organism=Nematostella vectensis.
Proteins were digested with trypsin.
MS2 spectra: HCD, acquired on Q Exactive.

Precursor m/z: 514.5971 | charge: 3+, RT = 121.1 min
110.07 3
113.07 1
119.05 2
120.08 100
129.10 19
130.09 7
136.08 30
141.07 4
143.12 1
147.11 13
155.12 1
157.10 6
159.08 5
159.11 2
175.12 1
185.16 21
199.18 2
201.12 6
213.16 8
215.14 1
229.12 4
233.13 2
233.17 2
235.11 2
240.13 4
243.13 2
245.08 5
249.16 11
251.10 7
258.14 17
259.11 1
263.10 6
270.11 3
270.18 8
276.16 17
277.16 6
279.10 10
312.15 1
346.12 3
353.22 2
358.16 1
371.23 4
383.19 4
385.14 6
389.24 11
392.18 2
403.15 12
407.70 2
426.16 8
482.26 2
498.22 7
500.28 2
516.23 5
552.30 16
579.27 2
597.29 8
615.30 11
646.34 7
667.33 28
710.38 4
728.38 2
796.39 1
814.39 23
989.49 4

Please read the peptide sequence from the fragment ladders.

The neutral mass is 1540.769 Da for the 3+ precursor at m/z 514.5971.

y ladder, read from the C-terminal end, beginning with water plus a proton (19.018):
y1 147.11: +128.09 = K
y2 276.16: +129.05 = E
y3 389.24: +113.08 = L/I
y4 552.30: +163.06 = Y
y5 667.33: +115.03 = D
y6 814.39: +147.06 = F
The gap from the last y ion to the whole peptide (MH+) is 727.39, which corresponds to unidentified residues

b series, read from the N-terminus, beginning at a proton (1.007):
b2 213.16: +212.15 = a gap that may be L/I + V (this step gives no order)
b3 270.18: +57.02 = G
b4 371.23: +101.05 = T
b5 500.28: +129.05 = E
b6 615.30: +115.02 = D
b7 728.38: +113.08 = L/I

Reading, N- to C-terminus: <212.15>GTEDLFDYLEK (unresolved stretches are given as masses). L stands for leucine or isoleucine, which have the same mass.

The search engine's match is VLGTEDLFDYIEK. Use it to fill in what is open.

- VL: calculated 212.152, observed 212.15
The whole peptide comes to 1540.766 Da, against 1540.769 measured.

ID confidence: high
What each peak is:
y1: 147.11
y2: 276.16
y3: 389.24
y4: 552.30
y5: 667.33
y6: 814.39
y6^2+: 407.70
b2: 213.16
b3: 270.18
b4: 371.23
b5: 500.28
b6: 615.30
b7: 728.38
y1-H2O: 129.10
y1-NH3: 130.09
y2-H2O: 258.14
y6-H2O: 796.39
b4-H2O: 353.22
b5-H2O: 482.26
b6-H2O: 597.29
b7-H2O: 710.38
a2: 185.16
internal GT-H2O: 141.07
internal GT: 159.08
internal DL-CO: 201.12
internal IE-CO: 215.14
internal DL: 229.12
internal FD-CO: 235.11
internal IE: 243.13
internal ED: 245.08
internal YI-CO: 249.16
internal DY-CO: 251.10
internal FD: 263.10
internal YI: 277.16
internal DY: 279.10
internal TED: 346.12
internal EDL: 358.16
internal DYI: 392.18
internal GTED: 403.15
internal FDY: 426.16
Imm-F: 120.08
Imm-Y: 136.08